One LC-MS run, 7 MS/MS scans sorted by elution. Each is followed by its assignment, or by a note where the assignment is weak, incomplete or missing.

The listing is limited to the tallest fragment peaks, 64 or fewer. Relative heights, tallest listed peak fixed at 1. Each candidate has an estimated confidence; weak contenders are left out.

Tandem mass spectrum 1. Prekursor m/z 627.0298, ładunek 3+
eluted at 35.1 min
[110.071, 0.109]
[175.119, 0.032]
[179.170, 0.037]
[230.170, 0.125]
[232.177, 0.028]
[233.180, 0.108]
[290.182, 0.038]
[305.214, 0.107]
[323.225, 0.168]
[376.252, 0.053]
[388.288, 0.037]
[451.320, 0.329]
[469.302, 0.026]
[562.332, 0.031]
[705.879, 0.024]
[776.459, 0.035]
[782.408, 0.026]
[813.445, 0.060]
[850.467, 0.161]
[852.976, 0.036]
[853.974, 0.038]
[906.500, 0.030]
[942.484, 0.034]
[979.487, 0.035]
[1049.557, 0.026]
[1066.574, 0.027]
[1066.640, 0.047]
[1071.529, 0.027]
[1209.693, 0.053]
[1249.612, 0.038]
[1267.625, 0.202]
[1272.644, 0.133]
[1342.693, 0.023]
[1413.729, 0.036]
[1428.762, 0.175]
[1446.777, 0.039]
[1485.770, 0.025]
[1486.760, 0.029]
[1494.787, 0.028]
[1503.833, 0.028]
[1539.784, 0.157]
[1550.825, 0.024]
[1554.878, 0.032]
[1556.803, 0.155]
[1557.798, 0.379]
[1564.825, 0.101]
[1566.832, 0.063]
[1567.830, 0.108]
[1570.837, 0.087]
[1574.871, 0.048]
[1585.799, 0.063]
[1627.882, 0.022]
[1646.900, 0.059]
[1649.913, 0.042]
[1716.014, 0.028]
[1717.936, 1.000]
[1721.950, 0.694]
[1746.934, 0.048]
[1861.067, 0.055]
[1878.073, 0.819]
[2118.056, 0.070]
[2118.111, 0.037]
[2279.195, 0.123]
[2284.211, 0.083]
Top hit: (tmtpro)-AK(tmtpro)EEGSW(diox)K(tmtpro)
How sure: 40%
Interpreted peaks:
451.320	y1
1428.762	b7
305.214	tag ion
813.445	y4
376.252	b1
1066.640	b4
942.484	y5
562.332	b5(2+)
1503.833	y7
1071.529	y6
469.302	b3(2+)
705.879	b7-H2O(2+)

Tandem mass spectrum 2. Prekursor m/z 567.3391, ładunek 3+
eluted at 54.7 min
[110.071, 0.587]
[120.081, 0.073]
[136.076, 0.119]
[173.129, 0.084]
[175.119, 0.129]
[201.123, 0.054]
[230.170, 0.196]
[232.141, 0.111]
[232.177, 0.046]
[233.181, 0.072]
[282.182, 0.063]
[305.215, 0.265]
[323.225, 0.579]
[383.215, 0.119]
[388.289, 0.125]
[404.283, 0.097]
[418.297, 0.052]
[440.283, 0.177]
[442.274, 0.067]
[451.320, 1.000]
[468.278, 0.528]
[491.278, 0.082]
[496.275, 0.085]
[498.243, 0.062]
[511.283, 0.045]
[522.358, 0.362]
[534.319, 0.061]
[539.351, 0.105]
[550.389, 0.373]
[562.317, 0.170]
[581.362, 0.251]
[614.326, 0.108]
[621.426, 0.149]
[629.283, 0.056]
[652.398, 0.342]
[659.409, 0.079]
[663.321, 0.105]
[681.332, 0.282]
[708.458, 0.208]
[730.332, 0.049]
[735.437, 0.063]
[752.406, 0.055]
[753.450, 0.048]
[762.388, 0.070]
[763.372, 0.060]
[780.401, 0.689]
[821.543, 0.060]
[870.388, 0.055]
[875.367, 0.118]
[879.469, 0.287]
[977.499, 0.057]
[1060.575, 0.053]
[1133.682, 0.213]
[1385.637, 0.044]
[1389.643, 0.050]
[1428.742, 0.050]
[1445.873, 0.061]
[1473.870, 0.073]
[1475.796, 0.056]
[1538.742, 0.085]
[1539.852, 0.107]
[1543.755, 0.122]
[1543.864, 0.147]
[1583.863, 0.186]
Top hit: LSHANSAVVLSAVK(tmtpro)
How sure: 99%
Mods: a TMTpro tag on K14 | Formula: C69[13C]7H131N19[15N]2O22
Interpreted peaks:
451.320	y1
780.401	b8
110.071	immonium H
550.389	y2
879.469	b9
681.332	b7
305.215	tag ion
708.458	y4
621.426	y3
663.321	b7-H2O
173.129	a2
762.388	b8-H2O
763.372	b8-NH3
821.543	y5
752.406	a8
201.123	b2

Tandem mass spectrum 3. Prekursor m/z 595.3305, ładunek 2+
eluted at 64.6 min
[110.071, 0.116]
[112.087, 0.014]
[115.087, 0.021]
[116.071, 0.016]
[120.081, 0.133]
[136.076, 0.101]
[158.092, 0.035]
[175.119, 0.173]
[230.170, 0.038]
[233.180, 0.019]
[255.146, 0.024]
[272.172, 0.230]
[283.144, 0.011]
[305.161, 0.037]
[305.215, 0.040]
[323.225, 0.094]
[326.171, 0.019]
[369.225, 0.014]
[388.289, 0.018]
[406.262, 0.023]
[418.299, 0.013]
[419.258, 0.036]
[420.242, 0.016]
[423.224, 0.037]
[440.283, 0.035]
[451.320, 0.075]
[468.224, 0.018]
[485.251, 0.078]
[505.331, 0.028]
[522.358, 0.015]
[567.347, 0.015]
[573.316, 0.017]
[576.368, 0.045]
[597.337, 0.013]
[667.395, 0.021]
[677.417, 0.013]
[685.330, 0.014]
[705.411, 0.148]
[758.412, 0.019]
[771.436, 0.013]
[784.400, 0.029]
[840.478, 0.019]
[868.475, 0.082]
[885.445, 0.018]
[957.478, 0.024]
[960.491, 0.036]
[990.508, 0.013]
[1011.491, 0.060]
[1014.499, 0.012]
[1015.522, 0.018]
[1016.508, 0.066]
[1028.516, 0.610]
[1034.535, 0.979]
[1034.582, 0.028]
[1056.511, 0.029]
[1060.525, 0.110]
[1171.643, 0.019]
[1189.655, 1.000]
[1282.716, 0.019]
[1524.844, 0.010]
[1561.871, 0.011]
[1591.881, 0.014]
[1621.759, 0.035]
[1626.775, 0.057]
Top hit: (tmtpro)-TVAEYFR
How sure: 99%
Mods: a TMTpro tag on the N-terminus | Formula: C49[13C]7H85N11[15N]2O15
Interpreted peaks:
1189.655	precursor
175.119	y1
705.411	b4
120.081	immonium F
136.076	immonium Y
868.475	b5
485.251	y3
576.368	b3
305.215	tag ion
305.161	y2-NH3
158.092	y1-NH3
784.400	y6
505.331	b2
406.262	b1
840.478	a5
468.224	y3-NH3
112.087	immonium R-NH3
685.330	y5
677.417	a4

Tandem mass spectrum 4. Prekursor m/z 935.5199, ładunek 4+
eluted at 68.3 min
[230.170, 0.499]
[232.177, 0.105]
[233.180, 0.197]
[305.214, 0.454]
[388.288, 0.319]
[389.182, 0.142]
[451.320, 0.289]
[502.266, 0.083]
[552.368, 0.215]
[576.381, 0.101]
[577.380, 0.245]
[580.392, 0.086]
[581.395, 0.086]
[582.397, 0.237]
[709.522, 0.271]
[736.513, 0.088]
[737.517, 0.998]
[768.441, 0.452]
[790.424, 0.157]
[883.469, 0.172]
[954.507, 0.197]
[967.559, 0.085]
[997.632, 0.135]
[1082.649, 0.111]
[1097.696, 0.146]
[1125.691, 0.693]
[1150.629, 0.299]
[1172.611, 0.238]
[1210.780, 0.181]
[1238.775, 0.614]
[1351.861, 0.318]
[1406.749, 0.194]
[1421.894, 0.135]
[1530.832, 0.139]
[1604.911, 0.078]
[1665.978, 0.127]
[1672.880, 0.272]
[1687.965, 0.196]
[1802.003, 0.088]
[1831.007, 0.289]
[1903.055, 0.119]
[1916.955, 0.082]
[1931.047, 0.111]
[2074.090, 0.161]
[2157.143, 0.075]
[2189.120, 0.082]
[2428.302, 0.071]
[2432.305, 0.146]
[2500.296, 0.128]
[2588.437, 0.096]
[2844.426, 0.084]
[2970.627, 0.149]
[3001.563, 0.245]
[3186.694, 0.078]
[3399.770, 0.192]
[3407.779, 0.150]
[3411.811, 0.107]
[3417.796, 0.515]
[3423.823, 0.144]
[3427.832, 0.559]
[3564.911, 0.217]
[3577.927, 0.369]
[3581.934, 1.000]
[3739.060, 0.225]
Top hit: (tmtpro)-K(tmtpro)PYQLIAQDNEPEK(tmtpro)PVADSETK(tmtpro) with a sodium ion in place of a proton (+21.982 Da) (unlocalised)
How sure: 90%
Interpreted peaks:
737.517	b1
1125.691	b4
1238.775	b5
305.214	tag ion
768.441	y4
1351.861	b6
1150.629	y8
451.320	y1
709.522	a1
3739.060	precursor
552.368	y2
954.507	y6
1210.780	a5
883.469	y5
2074.090	y13
1097.696	a4
389.182	internal PYQ
997.632	b3
1665.978	b9
1903.055	a11
1931.047	b11
502.266	internal PYQL
2189.120	y14
2157.143	b13

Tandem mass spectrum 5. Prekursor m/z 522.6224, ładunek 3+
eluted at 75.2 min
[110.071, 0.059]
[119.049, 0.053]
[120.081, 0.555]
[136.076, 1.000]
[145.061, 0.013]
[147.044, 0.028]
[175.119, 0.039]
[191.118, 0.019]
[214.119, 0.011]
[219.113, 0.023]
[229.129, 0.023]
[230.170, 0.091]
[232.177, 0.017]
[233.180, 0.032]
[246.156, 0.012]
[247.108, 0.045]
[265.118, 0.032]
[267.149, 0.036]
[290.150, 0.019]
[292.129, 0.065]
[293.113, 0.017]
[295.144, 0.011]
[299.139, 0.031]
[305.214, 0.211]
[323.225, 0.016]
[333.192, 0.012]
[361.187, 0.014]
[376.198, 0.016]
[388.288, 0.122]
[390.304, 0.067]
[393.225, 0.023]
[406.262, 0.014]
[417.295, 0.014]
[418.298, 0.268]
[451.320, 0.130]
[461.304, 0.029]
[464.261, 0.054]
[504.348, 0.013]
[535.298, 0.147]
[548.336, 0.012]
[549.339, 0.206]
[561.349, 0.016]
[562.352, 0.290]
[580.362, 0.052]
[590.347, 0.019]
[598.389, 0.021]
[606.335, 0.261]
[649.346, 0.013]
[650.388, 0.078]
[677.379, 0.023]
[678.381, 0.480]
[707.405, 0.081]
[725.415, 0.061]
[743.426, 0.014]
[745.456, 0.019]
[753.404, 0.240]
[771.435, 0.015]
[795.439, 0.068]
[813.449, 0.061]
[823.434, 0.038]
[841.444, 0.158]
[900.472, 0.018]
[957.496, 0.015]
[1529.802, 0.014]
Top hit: (tmtpro)-IMEYYE(-h2o)K(tmtpro)
How sure: 65%
Interpreted peaks:
136.076	immonium Y
678.381	b3
562.352	y2
418.298	b1
305.214	tag ion
549.339	b2
841.444	b4
451.320	y1
707.405	y3-H2O
650.388	a3
390.304	a1
813.449	a4
725.415	y3
823.434	b4-H2O
265.118	internal EY-CO
293.113	internal EY

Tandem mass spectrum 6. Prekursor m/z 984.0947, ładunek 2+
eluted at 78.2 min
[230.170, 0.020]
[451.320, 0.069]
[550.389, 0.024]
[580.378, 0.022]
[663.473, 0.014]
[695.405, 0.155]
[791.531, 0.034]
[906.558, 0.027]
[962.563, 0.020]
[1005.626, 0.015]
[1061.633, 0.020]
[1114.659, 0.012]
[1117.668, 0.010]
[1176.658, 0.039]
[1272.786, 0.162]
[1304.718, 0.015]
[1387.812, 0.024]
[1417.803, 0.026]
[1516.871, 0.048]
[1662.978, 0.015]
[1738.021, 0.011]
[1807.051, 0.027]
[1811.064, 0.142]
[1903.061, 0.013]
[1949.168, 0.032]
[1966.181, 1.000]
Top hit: FK(tmtpro)DPGLVDQLVK(tmtpro)
How sure: 99%
Mods: a TMTpro tag on K2 and a TMTpro tag on K12 | Formula: C79[13C]14H153N17[15N]4O24
Interpreted peaks:
1272.786	y9
695.405	b3
451.320	y1
1516.871	b11
1176.658	b8
791.531	y4
906.558	y5
1417.803	b10
550.389	y2
1387.812	y10
580.378	b2
1061.633	b7
962.563	b6
1304.718	b9
1005.626	y6
663.473	y3

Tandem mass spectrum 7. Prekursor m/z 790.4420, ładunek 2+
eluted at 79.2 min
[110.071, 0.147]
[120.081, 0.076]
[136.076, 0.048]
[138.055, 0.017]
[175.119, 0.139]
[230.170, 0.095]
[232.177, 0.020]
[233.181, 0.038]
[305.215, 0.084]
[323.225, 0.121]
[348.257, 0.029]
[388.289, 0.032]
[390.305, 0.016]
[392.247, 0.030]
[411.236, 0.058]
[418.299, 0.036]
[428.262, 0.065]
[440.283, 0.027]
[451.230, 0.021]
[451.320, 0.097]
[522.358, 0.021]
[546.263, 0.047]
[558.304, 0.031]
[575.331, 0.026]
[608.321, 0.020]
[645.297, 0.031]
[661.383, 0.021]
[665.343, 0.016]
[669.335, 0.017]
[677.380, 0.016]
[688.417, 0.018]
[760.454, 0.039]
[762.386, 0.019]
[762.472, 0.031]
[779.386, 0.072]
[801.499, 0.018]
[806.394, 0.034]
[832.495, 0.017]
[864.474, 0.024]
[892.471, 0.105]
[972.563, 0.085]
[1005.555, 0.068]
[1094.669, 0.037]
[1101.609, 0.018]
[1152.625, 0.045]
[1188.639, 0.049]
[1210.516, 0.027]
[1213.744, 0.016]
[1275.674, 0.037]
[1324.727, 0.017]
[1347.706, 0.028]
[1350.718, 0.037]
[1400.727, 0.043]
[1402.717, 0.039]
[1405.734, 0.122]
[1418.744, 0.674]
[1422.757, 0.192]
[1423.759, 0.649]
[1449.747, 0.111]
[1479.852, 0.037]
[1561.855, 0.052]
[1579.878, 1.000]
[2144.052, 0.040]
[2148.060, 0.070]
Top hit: (tmtpro)-SSEGNLIFPGVR
How sure: 99%
Mods: a TMTpro tag on the N-terminus | Formula: C64[13C]7H115N17[15N]2O21
Interpreted peaks:
1579.878	precursor
175.119	y1
892.471	b6
972.563	y9
305.215	tag ion
120.081	immonium F
779.386	b5
1005.555	b7
428.262	y4
411.236	y4-NH3
1188.639	y11
1152.625	b8
558.304	y5-NH3
392.247	b1
575.331	y5
864.474	a6
608.321	b3
1101.609	y10
801.499	y7
688.417	y6
665.343	b4

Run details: The sample analysed here came from Rattus norvegicus. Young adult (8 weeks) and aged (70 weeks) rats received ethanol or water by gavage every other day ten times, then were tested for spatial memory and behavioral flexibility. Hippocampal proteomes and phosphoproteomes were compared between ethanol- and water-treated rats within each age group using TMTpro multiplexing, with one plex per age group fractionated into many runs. Sample details: material: hippocampus; time: young adult (8 weeks old at start); tmt mix: ethanol gavage and water gavage rats; fraction: 5. Digestion of the proteins employed trypsin. Instrument used: Q Exactive HF.